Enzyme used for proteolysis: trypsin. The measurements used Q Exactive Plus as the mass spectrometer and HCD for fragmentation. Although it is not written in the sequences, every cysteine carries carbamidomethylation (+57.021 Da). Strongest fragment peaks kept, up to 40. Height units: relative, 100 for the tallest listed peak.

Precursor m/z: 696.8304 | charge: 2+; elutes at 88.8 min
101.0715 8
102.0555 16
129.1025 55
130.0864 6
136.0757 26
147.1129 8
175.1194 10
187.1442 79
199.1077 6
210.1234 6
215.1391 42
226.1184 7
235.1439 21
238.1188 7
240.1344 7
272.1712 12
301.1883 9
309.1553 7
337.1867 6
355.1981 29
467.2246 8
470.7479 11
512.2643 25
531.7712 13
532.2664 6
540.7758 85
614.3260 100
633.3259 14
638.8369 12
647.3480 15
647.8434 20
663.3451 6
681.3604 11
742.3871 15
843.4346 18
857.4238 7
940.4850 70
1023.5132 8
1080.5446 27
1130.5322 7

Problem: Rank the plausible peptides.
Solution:
1) TLGT(+79.97)PTQPGSTPR (99%)

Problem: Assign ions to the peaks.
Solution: y1 at 175.1194 | y2 at 272.1712 | y6 at 614.3260 | y7 at 742.3871 | y8 at 843.4346 | y9 at 940.4850 | y9²⁺ at 470.7479 | b2 at 215.1391 | y10-H3PO4²⁺ at 512.2643 | y11-H3PO4 at 1080.5446 | y11-H3PO4²⁺ at 540.7758 | b4-H3PO4 at 355.1981 | b7-H3PO4 at 681.3604 | b11-H3PO4 at 1023.5132 | a2 at 187.1442 | p-H3PO4²⁺ at 647.8434 | internal-PT at 199.1077 | internal-QP at 226.1184 | Imm-Q at 101.0715

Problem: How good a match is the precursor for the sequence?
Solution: +1.2 ppm, based on a calculated m/z of 696.8296.